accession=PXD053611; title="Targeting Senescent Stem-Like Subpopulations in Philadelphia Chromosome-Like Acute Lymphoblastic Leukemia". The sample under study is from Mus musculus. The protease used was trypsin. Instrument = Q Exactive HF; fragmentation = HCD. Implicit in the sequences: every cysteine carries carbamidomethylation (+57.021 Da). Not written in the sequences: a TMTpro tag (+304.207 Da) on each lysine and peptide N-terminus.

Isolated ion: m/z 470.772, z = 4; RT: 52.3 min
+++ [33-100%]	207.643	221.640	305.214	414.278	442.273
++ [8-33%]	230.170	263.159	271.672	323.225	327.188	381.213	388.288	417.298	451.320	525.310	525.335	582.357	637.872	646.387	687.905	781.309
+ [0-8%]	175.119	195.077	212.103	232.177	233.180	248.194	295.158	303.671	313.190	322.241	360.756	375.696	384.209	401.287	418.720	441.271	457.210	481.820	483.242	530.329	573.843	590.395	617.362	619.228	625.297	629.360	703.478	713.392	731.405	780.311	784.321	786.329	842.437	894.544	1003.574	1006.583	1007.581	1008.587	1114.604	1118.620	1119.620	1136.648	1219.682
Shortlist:
- HM(ox)QNSEIIRK [confident, 99%]
Modifications: oxidation on M2 | Chemical formula: C68[13C]14H140N20[15N]4O23S | Intensity explained: 46% | Protein: Cohesin subunit SA-2 (Stag2, O35638) | Organism: Mus musculus | Order not shown by the fragments: I8-R9
Peak identities: 442.273 is b1, 305.214 is intact tag, 221.640 is b1++, 414.278 is a1, 451.320 is y1, 582.357 is y7++, 525.310 is b2-CH4SO, 637.872 is y8-NH3++, 525.335 is y6++, 646.387 is y8++, 417.298 is y4++, 590.395 is y2-NH3, 295.158 is b2++, 360.756 is y3++, 481.820 is y5++, 573.843 is y7-NH3++, 703.478 is y3-NH3